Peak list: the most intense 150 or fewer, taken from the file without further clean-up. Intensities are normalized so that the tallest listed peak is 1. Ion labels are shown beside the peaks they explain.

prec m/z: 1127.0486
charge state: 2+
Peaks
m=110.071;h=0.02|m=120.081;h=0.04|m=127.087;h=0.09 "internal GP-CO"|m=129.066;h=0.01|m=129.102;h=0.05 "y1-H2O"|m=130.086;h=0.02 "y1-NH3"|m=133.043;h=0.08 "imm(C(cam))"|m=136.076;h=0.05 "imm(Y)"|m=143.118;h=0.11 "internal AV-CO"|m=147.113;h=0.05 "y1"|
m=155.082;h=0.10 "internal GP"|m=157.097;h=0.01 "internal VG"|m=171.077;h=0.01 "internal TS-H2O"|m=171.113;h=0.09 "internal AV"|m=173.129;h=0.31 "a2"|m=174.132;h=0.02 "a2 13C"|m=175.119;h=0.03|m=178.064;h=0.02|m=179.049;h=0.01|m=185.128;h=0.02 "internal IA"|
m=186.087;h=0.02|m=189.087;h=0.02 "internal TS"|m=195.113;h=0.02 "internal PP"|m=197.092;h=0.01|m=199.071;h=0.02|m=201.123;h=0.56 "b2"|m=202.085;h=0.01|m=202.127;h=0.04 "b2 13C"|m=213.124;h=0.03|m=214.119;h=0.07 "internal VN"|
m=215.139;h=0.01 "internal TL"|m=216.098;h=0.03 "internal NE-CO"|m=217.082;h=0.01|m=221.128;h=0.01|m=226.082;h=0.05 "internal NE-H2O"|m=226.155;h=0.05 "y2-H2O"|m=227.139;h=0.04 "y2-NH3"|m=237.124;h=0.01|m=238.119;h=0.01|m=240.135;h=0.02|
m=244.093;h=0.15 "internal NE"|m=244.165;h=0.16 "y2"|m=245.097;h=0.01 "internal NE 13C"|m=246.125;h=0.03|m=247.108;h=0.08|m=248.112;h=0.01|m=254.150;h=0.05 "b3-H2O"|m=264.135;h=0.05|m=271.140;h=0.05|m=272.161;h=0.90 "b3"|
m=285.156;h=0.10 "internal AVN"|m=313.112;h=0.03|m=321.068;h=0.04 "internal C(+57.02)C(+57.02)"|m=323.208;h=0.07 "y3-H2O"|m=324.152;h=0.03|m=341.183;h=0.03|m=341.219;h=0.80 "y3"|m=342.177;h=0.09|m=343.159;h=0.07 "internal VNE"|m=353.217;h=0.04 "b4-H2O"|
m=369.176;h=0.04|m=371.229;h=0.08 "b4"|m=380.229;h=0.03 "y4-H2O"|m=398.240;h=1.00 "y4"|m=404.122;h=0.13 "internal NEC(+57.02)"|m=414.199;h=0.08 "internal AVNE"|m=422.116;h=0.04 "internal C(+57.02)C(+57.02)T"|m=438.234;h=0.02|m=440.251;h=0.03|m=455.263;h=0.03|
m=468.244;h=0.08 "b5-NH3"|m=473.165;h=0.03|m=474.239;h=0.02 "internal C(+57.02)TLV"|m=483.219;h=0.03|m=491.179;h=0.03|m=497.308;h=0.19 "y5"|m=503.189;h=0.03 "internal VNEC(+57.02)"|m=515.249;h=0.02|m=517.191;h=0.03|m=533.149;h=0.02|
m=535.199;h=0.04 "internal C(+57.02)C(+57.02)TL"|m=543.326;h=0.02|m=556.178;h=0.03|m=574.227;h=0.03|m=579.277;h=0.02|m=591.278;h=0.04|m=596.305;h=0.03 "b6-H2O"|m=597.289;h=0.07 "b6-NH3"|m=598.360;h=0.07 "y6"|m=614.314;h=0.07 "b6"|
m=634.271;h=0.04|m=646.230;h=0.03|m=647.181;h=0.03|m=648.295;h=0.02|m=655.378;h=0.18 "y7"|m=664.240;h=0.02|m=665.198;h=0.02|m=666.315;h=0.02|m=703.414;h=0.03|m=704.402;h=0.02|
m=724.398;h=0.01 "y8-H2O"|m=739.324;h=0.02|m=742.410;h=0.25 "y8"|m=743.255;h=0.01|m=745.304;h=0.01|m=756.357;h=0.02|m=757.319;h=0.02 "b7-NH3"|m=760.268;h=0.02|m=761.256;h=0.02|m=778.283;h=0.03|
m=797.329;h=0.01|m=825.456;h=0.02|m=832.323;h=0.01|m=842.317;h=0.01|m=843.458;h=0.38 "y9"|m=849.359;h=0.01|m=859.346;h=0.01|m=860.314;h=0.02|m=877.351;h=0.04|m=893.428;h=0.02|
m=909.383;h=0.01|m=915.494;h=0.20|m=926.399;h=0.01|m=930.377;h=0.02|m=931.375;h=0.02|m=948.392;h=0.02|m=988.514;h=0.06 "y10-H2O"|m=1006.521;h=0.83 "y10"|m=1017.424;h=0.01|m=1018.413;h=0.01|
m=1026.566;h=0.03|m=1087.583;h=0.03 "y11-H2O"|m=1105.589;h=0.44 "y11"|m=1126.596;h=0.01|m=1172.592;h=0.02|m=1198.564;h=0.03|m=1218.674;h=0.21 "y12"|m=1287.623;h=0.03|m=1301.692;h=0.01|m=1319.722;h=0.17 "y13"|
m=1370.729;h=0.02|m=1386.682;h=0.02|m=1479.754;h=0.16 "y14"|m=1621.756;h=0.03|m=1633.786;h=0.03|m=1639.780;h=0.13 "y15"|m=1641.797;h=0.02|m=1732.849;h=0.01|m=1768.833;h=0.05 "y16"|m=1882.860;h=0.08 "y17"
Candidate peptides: {"SIAVNEC(+57.02)C(+57.02)TLVYTSGTVGPPK": "99%"}
Formula: C96H157N25O33S2; Share of listed intensity explained: 80%; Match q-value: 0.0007; Observed mass: 2252.083 Da; Residues whose order the peaks leave open: S1-I2

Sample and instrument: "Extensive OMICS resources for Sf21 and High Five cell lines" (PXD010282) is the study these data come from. The study covers Spodoptera frugiperda and Trichoplusia ni. Sample details: strain: Sf21; material: cells; extract: tryptic peptides, high pH reversed-phase prefractionated; method: MaxQuant Andromeda peak list, HCD FTMS. The digestion used trypsin. Peaks come from MaxQuant's processed lists, in which most multiply charged fragments are given as 1+.